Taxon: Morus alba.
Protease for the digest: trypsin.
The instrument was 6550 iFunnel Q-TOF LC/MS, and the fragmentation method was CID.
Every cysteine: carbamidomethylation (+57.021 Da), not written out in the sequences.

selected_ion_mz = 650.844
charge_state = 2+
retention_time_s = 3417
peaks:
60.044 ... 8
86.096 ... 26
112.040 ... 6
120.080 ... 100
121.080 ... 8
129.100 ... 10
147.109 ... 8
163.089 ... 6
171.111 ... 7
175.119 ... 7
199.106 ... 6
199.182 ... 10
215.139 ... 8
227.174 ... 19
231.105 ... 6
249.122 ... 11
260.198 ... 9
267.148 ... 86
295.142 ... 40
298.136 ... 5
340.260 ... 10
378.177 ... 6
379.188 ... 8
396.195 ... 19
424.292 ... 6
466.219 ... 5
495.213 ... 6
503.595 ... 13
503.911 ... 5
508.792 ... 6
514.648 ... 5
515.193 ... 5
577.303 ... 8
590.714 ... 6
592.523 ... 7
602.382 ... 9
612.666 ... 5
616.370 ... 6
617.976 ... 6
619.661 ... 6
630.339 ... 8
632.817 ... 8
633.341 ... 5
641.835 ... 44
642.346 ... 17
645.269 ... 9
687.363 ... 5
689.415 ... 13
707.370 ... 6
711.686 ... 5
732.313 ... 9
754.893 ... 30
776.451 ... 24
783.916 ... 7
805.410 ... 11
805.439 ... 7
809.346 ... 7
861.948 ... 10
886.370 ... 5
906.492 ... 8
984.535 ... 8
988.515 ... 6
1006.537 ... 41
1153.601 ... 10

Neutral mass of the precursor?
Evaluating 2 × (m/z − 1.00728) gives 1299.673 Da.

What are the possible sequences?
1. FFTESSGATLLK: firm, 99%

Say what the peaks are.
y2 (260.198), y6 (602.382), y7 (689.415), y8 (776.451), y10 (1006.537), y11 (1153.601), y11^2+ (577.303), b2 (295.142), b3 (396.195), y1-18 (129.100), y10-18 (988.515), b3-18 (378.177), b8-18 (809.346), a2 (267.148), prec-18^2+ (641.835), internal TL (215.139), internal LL (227.174), internal FT (249.122), imm. S (60.044), imm. L/I (86.096), imm. F (120.080)

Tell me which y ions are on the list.
y2, y6, y7, y8, y10 and y11.

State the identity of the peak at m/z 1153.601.
Assignment for m/z 1153.601: y11, i.e. the last 11 residues (FTESSGATLLK), charge 1+.

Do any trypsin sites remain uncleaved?
None.

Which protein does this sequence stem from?
non-reducing end alpha-L-arabinofuranosidase (L484_027934, W9SI03, Morus notabilis), residues 483 to 494.